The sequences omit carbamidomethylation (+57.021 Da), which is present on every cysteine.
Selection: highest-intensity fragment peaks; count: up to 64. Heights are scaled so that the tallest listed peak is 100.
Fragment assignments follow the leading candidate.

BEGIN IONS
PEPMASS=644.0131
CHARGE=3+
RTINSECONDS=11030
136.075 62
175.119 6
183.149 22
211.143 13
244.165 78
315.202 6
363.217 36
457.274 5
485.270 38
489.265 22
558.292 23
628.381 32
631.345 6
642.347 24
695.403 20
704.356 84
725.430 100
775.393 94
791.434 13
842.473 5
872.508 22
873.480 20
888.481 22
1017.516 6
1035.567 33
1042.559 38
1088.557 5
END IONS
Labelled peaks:
- 183.149: int. IP-CO
- 211.143: int. IP
- 244.165: y2
- 315.202: y3
- 457.274: a5
- 485.270: b5
- 489.265: y5
- 558.292: int. PLFAE
- 695.403: b7
- 704.356: y7
- 775.393: y8
- 842.473: b8
- 888.481: y9
- 1017.516: y10
- 1042.559: b10
- 1088.557: y11
Candidate sequences:
- GKDAIPLFAELASQSSAPK (confidence 0.99)
Theoretical neutral mass: 1929.0207 Da
Mass error: -1.7 ppm
Explained intensity: 58%
Source protein: Glutathione peroxidase (PP_1686, Q88M88)
Location: 143-161
Species: Pseudomonas putida
Observed mass: 1929.017 Da
Order not fixed by the main ion series: G1-I5, P6-L7, S13-Q14, P18-K19

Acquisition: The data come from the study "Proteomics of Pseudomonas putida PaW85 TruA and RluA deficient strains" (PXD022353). The sample is from Pseudomonas putida KT2440. Recorded for this sample: strain: PaW85 (KT2440 isogenic); material: whole cells; genotype: wild type; medium: M9 glucose + casamino acids; time: mid-log phase. The sample was digested using trypsin. Instrument | LTQ Orbitrap XL.